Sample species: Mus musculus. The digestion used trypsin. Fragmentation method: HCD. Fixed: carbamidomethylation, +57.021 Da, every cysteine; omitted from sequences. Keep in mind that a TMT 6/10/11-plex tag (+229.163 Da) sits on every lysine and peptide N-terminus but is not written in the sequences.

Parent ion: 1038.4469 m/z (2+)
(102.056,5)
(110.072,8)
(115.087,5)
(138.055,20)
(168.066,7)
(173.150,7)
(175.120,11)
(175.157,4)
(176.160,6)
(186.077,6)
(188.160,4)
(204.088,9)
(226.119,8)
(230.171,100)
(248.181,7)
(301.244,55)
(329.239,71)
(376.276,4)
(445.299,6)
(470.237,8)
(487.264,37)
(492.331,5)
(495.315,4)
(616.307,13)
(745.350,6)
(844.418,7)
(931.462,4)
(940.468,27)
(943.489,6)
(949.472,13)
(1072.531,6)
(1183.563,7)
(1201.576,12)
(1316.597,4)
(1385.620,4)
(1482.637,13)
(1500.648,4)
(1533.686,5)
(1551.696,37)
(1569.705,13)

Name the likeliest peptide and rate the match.
1. VPS[Phospho]S[Phospho]DEEVVEEPQSR 0.99

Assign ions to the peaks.
* 230.171 = intact tag
* 329.239 = b1
* 301.244 = a1
* 487.264 = y4
* 616.307 = y5
* 1201.576 = y10
* 175.120 = y1
* 470.237 = y4-NH3
* 226.119 = internal-PQ
* 1183.563 = y10-H2O
* 844.418 = y7
* 745.350 = y6
* 943.489 = y8
* 1072.531 = y9
* 102.056 = E immonium
* 495.315 = b3-H3PO4
* 1385.620 = y12-H3PO4
* 1316.597 = y11

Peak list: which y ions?
y1, y4, y5, y6, y7, y8, y9, y10 and y11.

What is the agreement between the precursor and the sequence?
m/z calculated: 1038.4423. Resulting error: +4.4 ppm.